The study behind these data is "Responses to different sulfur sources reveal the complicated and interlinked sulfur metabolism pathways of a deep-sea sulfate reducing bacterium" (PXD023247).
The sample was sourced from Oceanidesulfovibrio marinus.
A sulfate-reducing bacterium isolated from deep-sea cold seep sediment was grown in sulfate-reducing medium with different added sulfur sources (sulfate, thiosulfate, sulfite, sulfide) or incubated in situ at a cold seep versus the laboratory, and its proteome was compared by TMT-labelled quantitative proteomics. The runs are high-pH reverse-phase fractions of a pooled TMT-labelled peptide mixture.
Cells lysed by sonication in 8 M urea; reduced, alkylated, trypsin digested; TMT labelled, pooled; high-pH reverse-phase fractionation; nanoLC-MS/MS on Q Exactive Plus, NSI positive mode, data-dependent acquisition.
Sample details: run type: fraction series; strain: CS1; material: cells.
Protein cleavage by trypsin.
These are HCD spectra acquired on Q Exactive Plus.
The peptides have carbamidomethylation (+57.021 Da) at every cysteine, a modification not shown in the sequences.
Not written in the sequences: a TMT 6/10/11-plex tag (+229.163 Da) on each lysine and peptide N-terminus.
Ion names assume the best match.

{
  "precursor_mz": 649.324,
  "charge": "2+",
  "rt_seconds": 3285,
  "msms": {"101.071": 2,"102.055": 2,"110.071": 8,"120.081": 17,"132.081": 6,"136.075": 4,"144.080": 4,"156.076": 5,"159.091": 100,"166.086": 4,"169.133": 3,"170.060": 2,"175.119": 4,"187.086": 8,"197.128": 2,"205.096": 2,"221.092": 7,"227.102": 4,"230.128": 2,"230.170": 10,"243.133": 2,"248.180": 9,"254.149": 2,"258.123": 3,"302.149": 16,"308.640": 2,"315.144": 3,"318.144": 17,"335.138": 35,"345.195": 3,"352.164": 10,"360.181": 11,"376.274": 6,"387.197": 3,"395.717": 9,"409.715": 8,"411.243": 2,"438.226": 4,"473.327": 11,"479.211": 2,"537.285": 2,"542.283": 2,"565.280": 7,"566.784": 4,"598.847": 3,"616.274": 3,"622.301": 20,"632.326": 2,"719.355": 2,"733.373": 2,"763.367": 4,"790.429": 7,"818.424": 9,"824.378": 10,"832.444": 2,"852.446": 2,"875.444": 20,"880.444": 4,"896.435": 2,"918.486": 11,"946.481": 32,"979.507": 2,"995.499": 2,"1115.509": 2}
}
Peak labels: y1 +F = 166.086, y2 +W = 352.164, y8 = 896.435, b1 +D = 345.195, b3 +GY = 565.280, b4 +G = 622.301, b5 +P = 719.355, b6 +V = 818.424, b7 +G = 875.444, b8 +A = 946.481, a3 = 537.285, a6 = 790.429, a8 = 918.486, internal PV-CO = 169.133, internal PV = 197.128, internal GY = 221.092, internal AW-CO = 230.128, internal GPV = 254.149, internal AW = 258.123, internal GAW = 315.144, internal YGP = 318.144, Imm-F = 120.081, Imm-Y = 136.075, Imm-W = 159.091, tag ion = 230.170
Putative IDs:
1. DGYGPVGAWF: firm, 99%
Formula: C60[13C]4H85N12[15N]O16; Share of listed intensity explained: 59%; Bond coverage: 9 of 9; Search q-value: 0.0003; Taxon: Oceanidesulfovibrio marinus; Measured neutral mass: 1296.633 Da; Termini: one end was not made by the enzyme; Stretches of unproven order: none